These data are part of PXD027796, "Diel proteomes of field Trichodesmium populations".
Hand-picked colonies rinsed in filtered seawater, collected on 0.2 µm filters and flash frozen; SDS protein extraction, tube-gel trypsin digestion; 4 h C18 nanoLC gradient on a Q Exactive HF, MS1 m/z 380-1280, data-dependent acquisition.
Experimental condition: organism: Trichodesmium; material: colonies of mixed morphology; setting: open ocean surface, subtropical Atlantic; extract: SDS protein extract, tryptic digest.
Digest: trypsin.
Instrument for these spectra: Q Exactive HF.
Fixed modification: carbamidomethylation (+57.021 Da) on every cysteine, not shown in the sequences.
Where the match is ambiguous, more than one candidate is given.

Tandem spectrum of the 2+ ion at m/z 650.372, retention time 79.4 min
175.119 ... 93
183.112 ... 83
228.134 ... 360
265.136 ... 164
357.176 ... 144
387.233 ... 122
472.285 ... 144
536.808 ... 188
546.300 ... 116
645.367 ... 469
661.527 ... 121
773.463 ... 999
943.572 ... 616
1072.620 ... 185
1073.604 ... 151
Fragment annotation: {"y1 +R": 175.119, "y5": 546.300, "y6 +V": 645.367, "y7 +K": 773.463, "y7++": 387.233, "y9 +GI": 943.572, "y9++": 472.285, "y10 +E": 1072.620, "y10++": 536.808, "b3 +AGV": 228.134, "b4 +E": 357.176}
Peptide candidates: {"AGVEGIKVQVSGR": "very strong"}
Intensity explained: 87%; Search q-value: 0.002